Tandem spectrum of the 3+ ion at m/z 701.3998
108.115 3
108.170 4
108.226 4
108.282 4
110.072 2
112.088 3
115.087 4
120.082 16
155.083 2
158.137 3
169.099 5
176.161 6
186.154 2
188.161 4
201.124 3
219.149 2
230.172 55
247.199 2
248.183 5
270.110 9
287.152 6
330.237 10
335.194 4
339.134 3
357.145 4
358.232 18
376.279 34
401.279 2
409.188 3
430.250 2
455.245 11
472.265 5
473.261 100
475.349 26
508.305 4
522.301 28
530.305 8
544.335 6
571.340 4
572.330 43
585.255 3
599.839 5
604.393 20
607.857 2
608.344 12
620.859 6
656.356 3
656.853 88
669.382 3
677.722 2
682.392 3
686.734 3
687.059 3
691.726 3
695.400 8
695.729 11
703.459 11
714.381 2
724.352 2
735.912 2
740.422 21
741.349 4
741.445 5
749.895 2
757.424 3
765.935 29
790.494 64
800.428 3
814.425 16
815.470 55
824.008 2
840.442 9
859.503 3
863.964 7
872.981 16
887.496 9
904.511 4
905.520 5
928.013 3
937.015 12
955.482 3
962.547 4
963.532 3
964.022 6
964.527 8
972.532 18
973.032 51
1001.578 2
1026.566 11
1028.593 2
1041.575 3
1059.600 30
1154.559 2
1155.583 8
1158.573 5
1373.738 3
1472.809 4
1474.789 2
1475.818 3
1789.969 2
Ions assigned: 473.261 [b2], 656.853 [b10^2], 790.494 [y5], 815.470 [y13^2], 230.172 [tag ion], 572.330 [b3], 376.279 [y1], 1059.600 [y8], 765.935 [y12^2], 522.301 [b7^2], 475.349 [y2], 740.422 [b5], 604.393 [y3], 358.232 [b1], 872.981 [y14^2], 120.082 [immonium F], 814.425 [b13^2], 695.729 [prec-NH3^3], 455.245 [b2-H2O], 1026.566 [b7-NH3], 703.459 [y4], 330.237 [a1], 270.110 [int PGD], 887.496 [b6], 530.305 [y8^2], 695.400 [prec-H2O^3], 863.964 [b14^2], 544.335 [a3], 169.099 [int PA], 905.520 [y6], 599.839 [y9-NH3^2], 357.145 [int PGDS], 962.547 [y7], 757.424 [y12-NH3^2], 112.088 [immonium R-NH3], 585.255 [int PGDSVE], 669.382 [b4], 155.083 [int PG]
Suggested sequence: [+229.1629]-QDVPAFRPGDSVEVK[+229.1629] [99%]
Molecular formula: C88[13C]8H154N22[15N]2O28
Error: +9.6 ppm
Bond coverage: 14 of 14
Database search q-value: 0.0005
Observed mass: 2101.178 Da
Residues whose order the peaks leave open: none

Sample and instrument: Protease used: trypsin. Tandem mass spectra were obtained by HCD.